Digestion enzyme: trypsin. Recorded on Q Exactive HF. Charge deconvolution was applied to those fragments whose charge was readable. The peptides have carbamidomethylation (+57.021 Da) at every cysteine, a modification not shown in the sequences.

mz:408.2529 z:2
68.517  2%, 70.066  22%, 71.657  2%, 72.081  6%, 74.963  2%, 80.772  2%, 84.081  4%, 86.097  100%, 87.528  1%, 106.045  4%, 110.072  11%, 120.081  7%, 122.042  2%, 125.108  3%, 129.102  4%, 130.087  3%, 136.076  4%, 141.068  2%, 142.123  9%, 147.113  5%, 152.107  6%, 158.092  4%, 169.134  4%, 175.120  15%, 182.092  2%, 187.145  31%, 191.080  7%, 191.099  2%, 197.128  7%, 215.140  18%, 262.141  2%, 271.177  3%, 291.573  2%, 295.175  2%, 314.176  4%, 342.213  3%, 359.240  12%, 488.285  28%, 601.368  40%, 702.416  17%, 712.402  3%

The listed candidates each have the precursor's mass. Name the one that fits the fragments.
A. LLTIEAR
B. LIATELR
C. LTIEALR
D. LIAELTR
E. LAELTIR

The peptide is LTIEALR (C).

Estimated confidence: fairly high
Fragment assignments: 175.120 [y(1)], 359.240 [y(3)], 488.285 [y(4)], 601.368 [y(5)], 702.416 [y(6)], 215.140 [b(2)], 158.092 [y(1)-NH3], 271.177 [y(2)-NH3], 342.213 [y(3)-NH3], 197.128 [b(2)-H2O], 187.145 [a(2)], 86.097 [Imm-L/I]